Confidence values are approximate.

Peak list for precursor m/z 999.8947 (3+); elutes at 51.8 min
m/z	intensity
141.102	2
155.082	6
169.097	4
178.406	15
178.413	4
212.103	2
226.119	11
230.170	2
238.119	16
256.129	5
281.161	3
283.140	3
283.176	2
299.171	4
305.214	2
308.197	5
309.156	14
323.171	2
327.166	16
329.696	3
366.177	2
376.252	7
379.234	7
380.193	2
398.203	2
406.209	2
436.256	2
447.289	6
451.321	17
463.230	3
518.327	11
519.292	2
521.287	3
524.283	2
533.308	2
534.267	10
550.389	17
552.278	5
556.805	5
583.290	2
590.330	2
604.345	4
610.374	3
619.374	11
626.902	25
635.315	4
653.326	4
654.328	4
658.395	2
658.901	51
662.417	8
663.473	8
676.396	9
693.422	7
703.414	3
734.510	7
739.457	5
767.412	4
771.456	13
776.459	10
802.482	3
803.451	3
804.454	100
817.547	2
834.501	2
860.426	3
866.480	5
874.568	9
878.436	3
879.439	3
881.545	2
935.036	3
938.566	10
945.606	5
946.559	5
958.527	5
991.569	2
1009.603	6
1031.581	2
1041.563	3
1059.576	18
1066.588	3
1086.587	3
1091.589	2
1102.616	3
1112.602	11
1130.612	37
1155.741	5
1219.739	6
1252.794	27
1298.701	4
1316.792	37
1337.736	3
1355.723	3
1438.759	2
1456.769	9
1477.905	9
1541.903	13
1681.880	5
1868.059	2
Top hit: (tmtpro)-AAATGQPGTAPAGTPGAPPLAGM(ox)AIVK(tmtpro)
How sure: near certain
Monoisotopic mass: 2996.6614 Da
Backbone bonds with an ion: 21 of 26
Protein: Transcription intermediary factor 1-beta (TRIM28, Q13263)
Position in protein: 528-554
Taxon: Homo sapiens
Precursor neutral mass: 2996.662 Da
Annotation: 804.454 b(6), 658.901 y(10)++, 1130.612 b(10), 1316.792 y(10), 1252.794 y(10)-CH4SO, 626.902 y(10)-CH4SO++, 1059.576 b(9), 550.389 y(2), 451.321 y(1), 327.166 PGTA internal, 238.119 PGT-H2O internal, 771.456 y(13)++, 1541.903 y(13), 1112.602 b(10)-H2O, 619.374 b(4), 518.327 b(3), 226.119 QP internal, 776.459 a(6), 938.566 y(6), 1477.905 y(13)-CH4SO, 874.568 y(6)-CH4SO, 1456.769 b(14), 676.396 b(5), 663.473 y(3), 379.234 APPL internal, 734.510 y(4), 376.252 b(1), 447.289 b(2), 1219.739 y(9), 1009.603 y(7), 155.082 PG internal, 1681.880 b(17), 739.457 y(13)-CH4SO++, 308.197 PPL internal, 256.129 PGT internal, 945.606 y(7)-CH4SO, 958.527 b(8), 1155.741 y(9)-CH4SO, 1298.701 b(12), 169.097 AP internal, 1102.616 a(10), 1041.563 b(9)-H2O, 1355.723 b(13), 610.374 y(9)++, 283.140 GQP internal, 141.102 AP-CO internal, 323.171 PGAP internal, 817.547 y(5)-CH4SO, 1438.759 b(14)-H2O, 305.214 intact tag, 583.290 PPLAGM(ox) internal, 533.308 PGAPPL internal, 1031.581 a(9), 1868.059 y(17), 436.256 PPLAG internal, 881.545 y(5)

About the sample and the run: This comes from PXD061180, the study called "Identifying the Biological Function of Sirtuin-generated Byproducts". The sample originates from Homo sapiens. Conditions of this sample: strain: HCT116; material: cell lysate; extract: soluble fraction after 48-58 °C heat gradient; multiplexed treatments: water control, O-acetyl-ADP-ribose, ADP-ribose, nicotinamide, NAD, AMP (1 mM each). Protease: trypsin. Fragment spectra were generated by HCD and measured on Orbitrap Fusion Lumos.